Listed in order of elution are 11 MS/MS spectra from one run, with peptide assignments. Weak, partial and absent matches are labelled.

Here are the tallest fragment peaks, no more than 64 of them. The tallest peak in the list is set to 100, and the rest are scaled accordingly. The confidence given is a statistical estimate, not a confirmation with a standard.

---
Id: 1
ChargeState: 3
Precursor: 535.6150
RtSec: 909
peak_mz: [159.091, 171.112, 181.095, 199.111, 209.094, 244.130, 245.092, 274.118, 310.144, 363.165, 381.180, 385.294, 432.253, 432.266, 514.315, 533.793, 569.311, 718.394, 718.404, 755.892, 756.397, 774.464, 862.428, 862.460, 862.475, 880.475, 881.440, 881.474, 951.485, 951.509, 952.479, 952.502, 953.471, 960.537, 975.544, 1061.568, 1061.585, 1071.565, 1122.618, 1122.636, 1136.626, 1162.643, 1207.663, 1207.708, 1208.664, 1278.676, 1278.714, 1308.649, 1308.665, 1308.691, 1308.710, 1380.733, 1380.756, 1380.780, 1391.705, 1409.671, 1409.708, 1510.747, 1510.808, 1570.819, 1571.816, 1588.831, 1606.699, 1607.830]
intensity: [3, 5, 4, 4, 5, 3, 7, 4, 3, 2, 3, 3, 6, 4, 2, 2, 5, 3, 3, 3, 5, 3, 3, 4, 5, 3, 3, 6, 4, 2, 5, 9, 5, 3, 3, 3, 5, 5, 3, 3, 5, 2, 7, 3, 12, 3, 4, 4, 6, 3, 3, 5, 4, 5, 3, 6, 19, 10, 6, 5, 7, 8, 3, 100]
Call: unassigned

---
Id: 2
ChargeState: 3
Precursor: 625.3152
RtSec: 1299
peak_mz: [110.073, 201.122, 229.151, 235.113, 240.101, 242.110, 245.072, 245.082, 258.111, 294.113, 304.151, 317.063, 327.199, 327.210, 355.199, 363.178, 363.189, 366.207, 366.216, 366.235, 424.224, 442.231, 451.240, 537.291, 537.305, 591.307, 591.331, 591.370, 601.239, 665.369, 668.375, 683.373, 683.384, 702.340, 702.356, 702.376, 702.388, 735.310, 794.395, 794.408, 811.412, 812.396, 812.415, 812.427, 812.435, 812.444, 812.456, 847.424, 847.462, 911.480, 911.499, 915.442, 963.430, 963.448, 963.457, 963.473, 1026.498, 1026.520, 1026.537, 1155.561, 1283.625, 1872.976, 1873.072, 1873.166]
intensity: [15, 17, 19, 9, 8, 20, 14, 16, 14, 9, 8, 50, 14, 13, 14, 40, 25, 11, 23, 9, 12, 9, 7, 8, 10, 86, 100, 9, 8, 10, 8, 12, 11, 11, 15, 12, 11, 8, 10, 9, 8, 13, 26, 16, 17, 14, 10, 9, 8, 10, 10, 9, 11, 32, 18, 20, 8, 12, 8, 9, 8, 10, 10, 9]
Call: SGPLSLQEVDEQPQHPL
Reliability: 99%
Modified residues: none
Ion assignments: 229.15 [y2], 366.22 [y3], 591.33 [y5], 963.46 [y8], 242.11 [b3], 355.20 [b4], 442.23 [b5], 683.37 [b7], 812.42 [b8], 911.48 [b9], 1026.52 [b10], 1155.56 [b11], 1283.63 [b12], 702.36 [y6-NH3], 424.22 [b5-H2O], 537.31 [b6-H2O], 665.37 [b7-H2O], 794.41 [b8-H2O], 363.18 [int(PQH)], 110.07 [immonium H]

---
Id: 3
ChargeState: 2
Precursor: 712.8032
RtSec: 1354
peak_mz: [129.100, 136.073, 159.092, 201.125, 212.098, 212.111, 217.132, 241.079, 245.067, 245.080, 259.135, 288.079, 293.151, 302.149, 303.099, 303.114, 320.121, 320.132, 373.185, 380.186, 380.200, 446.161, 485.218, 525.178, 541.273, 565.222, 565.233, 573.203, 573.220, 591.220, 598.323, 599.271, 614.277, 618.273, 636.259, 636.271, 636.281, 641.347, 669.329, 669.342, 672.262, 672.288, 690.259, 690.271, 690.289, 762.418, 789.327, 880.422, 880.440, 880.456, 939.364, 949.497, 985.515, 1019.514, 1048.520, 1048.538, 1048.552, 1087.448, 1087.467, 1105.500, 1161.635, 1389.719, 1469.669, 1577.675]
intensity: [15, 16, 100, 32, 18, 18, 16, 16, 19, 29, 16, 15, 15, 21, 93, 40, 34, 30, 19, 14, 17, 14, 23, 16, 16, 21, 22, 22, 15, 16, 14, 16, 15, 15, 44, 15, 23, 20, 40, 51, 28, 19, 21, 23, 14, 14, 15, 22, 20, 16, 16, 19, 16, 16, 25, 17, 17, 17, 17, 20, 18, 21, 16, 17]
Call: VTDDGMAVATGSWD
Reliability: 90%
Modified residues: none
Ion assignments: 320.12 [y2], 565.22 [y5], 636.26 [y6], 201.13 [b2], 690.27 [b7], 789.33 [b8], 446.16 [y4-H2O], 672.26 [b7-H2O], 1087.47 [b12-H2O], 288.08 [int(DDG)], 302.15 [int(MAV)], 159.09 [immonium W]

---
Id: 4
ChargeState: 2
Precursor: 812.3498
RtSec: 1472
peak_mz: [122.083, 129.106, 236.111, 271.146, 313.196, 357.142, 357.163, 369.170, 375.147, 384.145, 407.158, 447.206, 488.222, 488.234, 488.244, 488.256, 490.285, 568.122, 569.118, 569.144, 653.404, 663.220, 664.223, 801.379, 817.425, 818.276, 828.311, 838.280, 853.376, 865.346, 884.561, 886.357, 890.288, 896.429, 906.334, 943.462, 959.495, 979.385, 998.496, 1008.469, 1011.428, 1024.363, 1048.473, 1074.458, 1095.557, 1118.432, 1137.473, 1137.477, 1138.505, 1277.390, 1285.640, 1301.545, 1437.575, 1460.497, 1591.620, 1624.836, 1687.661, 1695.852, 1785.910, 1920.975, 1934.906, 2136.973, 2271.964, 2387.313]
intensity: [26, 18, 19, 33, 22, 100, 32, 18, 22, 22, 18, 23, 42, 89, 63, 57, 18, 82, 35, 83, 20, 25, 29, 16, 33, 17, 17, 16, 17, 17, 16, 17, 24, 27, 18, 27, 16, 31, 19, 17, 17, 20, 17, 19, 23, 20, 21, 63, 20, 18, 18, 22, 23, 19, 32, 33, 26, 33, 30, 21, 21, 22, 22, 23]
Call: no confident match

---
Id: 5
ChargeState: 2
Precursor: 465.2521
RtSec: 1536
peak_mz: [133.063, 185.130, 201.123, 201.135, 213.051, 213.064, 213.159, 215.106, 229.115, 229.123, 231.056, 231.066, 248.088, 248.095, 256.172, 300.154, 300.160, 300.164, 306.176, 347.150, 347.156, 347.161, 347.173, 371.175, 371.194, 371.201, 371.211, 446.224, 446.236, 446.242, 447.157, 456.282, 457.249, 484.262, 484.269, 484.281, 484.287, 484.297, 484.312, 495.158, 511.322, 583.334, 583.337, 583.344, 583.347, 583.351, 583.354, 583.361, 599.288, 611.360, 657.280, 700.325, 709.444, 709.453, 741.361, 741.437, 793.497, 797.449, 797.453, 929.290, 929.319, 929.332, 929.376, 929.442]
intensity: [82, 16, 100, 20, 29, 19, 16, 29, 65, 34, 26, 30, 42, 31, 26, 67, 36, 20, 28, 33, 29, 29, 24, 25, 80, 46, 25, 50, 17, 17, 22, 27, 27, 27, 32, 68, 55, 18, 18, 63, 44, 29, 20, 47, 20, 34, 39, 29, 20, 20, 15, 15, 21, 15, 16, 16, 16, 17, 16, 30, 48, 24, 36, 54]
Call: DIAALVVDN
Reliability: 98%
Modified residues: none
Ion assignments: 133.06 [y1], 248.09 [y2], 347.16 [y3], 446.22 [y4], 229.12 [b2], 300.15 [b3], 371.19 [b4], 484.28 [b5], 583.34 [b6], 797.45 [b8], 201.12 [a2], 456.28 [a5]

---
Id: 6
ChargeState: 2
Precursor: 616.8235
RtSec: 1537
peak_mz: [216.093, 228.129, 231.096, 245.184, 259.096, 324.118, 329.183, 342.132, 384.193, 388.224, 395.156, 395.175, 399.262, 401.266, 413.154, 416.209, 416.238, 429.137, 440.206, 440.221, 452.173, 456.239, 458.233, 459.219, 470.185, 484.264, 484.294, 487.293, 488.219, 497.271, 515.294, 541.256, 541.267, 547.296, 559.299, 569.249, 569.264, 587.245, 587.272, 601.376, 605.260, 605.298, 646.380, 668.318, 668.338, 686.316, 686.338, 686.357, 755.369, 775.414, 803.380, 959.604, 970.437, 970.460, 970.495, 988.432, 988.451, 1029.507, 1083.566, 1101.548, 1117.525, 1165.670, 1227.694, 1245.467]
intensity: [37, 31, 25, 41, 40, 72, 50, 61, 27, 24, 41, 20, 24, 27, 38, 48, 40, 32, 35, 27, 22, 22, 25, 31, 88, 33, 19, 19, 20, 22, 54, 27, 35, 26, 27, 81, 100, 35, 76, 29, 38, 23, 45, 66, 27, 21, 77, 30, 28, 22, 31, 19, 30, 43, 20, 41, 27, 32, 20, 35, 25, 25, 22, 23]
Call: EETAGVVSTNLI
Reliability: 90%
Modified residues: none
Ion assignments: 245.18 [y2], 646.38 [y6], 259.10 [b2], 587.27 [b6], 686.34 [b7], 988.45 [b10], 1101.55 [b11], 342.13 [b3-H2O], 470.19 [b5-H2O], 569.26 [b6-H2O], 668.32 [b7-H2O], 755.37 [b8-H2O], 970.44 [b10-H2O], 231.10 [a2], 329.18 [int(TNL)]

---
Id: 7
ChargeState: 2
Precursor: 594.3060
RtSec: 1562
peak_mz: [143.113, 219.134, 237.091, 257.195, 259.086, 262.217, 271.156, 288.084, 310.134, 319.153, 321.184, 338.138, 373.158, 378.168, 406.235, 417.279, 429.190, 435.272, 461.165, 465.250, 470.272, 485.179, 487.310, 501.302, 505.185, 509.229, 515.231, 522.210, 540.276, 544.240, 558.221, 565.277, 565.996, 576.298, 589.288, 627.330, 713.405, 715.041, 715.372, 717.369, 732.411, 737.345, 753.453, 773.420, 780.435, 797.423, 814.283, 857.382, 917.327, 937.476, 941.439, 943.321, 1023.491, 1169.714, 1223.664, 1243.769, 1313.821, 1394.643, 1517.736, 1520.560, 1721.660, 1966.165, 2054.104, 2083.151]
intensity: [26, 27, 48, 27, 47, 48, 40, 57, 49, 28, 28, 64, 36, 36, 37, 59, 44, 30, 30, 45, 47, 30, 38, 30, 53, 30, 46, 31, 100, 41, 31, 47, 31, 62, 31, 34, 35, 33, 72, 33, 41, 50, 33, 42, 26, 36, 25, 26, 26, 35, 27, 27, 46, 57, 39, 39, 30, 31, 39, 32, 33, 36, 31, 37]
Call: no peptide assigned

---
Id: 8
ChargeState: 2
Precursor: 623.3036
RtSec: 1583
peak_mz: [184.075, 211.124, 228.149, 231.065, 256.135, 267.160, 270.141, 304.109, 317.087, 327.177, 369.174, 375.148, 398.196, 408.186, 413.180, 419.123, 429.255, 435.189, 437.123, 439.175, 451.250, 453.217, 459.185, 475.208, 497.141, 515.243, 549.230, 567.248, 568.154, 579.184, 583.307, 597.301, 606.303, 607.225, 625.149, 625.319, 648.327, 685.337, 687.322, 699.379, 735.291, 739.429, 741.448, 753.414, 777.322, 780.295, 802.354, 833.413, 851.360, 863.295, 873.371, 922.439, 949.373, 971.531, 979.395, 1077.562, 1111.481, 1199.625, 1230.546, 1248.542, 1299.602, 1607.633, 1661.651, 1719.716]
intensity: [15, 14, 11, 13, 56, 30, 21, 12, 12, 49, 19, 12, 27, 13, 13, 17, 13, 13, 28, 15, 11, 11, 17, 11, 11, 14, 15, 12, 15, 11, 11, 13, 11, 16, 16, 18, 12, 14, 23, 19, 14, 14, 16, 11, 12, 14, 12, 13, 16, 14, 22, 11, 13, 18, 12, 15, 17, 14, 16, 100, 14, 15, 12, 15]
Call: not identified

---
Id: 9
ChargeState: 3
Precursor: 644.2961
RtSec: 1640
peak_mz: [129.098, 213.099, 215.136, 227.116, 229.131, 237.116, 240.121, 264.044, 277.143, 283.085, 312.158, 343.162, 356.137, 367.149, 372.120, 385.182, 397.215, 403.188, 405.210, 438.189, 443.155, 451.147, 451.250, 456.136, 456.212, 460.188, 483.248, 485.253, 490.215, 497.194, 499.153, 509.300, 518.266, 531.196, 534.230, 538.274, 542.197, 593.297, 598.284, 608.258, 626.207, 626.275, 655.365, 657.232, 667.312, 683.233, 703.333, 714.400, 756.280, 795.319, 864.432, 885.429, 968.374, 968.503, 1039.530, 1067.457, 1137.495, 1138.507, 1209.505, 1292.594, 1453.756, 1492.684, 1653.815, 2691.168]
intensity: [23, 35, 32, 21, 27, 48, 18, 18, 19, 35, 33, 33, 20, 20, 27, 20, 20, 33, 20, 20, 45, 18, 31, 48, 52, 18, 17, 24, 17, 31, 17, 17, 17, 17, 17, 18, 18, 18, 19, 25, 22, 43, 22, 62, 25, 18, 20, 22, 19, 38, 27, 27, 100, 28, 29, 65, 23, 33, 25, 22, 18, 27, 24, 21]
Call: DPVPEEGEDVAATISATET
Reliability: 90%
Modified residues: none
Ion assignments: 864.43 [y9], 312.16 [b3], 968.37 [b9], 1067.46 [b10], 1138.51 [b11], 1209.51 [b12], 403.19 [y4-H2O], 490.22 [y5-H2O], 1492.68 [b15-H2O]

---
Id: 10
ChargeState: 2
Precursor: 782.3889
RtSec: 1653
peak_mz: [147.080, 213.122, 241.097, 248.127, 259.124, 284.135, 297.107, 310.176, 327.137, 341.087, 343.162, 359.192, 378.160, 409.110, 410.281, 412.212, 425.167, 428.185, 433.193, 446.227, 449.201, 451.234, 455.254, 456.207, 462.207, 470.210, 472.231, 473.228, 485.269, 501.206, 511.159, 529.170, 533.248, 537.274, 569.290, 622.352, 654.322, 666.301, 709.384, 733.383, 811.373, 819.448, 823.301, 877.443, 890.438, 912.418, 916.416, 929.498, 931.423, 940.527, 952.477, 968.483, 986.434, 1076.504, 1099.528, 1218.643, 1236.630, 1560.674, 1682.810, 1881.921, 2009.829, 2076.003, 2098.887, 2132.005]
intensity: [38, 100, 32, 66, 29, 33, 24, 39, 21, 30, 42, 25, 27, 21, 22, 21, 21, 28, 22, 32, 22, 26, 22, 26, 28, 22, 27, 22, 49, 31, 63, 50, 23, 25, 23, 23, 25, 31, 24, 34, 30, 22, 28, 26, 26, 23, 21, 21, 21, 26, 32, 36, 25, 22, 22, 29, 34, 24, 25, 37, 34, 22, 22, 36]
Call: unidentified

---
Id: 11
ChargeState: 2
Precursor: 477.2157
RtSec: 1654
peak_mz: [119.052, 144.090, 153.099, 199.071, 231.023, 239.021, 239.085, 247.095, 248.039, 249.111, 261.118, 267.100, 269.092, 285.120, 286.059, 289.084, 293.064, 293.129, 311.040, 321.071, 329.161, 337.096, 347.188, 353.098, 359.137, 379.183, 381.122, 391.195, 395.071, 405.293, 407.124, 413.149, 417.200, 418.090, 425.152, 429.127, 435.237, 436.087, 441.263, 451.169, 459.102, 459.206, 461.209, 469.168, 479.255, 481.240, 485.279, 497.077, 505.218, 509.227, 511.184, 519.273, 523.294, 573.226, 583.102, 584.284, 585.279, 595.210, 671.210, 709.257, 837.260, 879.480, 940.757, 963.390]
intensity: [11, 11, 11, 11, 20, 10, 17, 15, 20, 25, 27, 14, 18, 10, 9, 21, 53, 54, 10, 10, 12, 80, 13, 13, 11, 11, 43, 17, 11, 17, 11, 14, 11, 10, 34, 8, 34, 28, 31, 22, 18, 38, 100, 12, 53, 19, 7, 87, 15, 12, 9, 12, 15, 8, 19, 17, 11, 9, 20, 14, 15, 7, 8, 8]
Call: not identified

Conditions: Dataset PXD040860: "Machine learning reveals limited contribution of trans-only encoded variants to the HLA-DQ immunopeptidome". Origin (species): Homo sapiens. Undigested sample; no protease applied. Run on TripleTOF 5600.